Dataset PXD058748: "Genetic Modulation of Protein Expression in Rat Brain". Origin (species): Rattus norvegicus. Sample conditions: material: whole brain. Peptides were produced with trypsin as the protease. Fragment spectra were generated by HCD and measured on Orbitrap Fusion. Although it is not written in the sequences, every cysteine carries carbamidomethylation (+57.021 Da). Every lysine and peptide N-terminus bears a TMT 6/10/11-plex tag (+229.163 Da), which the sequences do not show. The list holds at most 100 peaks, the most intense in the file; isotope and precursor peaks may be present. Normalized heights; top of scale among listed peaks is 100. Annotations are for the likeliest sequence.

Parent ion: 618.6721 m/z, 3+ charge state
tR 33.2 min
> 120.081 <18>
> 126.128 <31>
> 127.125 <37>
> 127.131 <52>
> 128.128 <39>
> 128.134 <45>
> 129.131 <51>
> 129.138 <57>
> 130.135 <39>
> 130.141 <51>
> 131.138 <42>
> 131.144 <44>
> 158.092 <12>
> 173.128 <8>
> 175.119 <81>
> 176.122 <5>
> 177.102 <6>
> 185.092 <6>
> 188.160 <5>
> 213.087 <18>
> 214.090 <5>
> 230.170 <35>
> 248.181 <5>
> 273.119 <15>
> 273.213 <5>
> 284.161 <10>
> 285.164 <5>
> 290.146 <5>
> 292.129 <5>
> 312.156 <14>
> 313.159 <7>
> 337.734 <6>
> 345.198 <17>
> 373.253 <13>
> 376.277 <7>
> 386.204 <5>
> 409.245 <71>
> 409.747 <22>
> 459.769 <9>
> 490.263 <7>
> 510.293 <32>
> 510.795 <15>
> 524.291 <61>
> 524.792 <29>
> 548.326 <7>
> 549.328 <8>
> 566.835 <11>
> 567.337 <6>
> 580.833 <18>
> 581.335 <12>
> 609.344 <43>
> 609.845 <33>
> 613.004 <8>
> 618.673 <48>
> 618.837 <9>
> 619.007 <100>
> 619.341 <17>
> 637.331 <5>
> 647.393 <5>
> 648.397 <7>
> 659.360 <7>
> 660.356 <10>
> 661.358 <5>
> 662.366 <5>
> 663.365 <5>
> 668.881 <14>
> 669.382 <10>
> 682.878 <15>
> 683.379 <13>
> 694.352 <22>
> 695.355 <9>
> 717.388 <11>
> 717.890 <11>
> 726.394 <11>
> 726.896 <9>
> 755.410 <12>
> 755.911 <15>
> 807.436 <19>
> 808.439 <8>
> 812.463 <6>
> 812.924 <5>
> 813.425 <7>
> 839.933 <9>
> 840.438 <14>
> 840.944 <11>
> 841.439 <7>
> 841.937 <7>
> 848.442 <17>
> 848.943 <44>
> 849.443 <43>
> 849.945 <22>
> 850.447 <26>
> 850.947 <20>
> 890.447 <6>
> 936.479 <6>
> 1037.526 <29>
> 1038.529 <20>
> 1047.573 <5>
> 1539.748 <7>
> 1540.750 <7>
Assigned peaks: 175.119 y1 +R, 290.146 y2 +D, 490.263 y4 +SL, 637.331 y5 +F, 694.352 y6 +G, 807.436 y7 +I, 936.479 y8 +E, 1037.526 y9 +T, 755.410 y11++ +KD, 345.198 b1 +D, 409.245 b3++ +KD, 459.769 b4++ +T, 1047.573 b5 +E, 524.291 b5++, 580.833 b6++ +I, 609.344 b7++ +G, 682.878 b8++ +F, 726.394 b9++ +S, 158.092 y1-NH3, 273.119 y2-NH3, 386.204 y3-NH3, 717.388 b9-H2O++, 618.673 parent+++, 292.129 internal GFS, 120.081 imm(F), 230.170 tag ion, 126.128 reporter ion, 127.125 reporter ion, 127.131 reporter ion, 128.128 reporter ion, 128.134 reporter ion, 129.131 reporter ion, 129.138 reporter ion, 130.135 reporter ion, 130.141 reporter ion, 131.138 reporter ion, 131.144 reporter ion, 176.122 y1 isotope, 409.747 b3++ isotope, 524.792 b5++ isotope, 581.335 b6++ isotope, 609.845 b7++ isotope, 619.007 parent+++ isotope, 619.341 parent+++ 2nd isotope, 683.379 b8++ isotope, 695.355 y6 isotope, 717.890 b9-H2O++ isotope, 726.896 b9++ isotope, 755.911 y11++ isotope, 808.439 y7 isotope, 1038.529 y9 isotope
Proposed peptide: DKDTEIGFSLDR (firm)
Mods: only the fixed ones; Elemental formula: C75[13C]8H134N18[15N]2O27; Calculated monoisotopic mass: 1852.9936 Da; Mass error: +0.4 ppm; Cleavages seen: 10 of 11; Protein match: Protein GPR107 (Gpr107, D3ZWZ9); Residues: 78-89